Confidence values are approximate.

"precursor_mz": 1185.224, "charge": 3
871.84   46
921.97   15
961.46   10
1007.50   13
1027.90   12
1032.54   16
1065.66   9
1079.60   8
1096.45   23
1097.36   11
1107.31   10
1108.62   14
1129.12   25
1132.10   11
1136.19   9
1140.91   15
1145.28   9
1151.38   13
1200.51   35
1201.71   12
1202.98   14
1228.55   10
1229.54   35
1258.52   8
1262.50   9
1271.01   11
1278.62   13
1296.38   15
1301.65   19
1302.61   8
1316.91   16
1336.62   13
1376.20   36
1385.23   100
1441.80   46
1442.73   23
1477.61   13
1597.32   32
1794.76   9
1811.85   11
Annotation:
961.46  y8
1032.54  y9
1200.51  y11
1301.65  y12
871.84  y17++
921.97  y18++
1007.50  y20++
1129.12  y22++
1229.54  y24++
1336.62  y26++
1441.80  y28++
1477.61  y29++
1096.45  b11
1811.85  b18
1278.62  y25++ or b13-H2O
1296.38  b13 or b27++
1097.36  b11 isotope
1302.61  y12 isotope
Potential peptides:
- DLVNSAANPDVAENEGNTPSGAQTPAAEEENVKTL at M+1, probability 0.80
Measured neutral mass: 3552.650 Da (M+1 peak)

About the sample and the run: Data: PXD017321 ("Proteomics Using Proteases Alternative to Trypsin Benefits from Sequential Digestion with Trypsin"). The specimen is from Schizosaccharomyces pombe OY26. Conditions of this sample: strain: oy26; material: whole cell lysate; extract: in-gel digest with AspN. enzyme=Asp-N. Note that the data were acquired on LTQ Orbitrap Elite with CID fragmentation. Fragment m/z values are accurate only to about 0.5.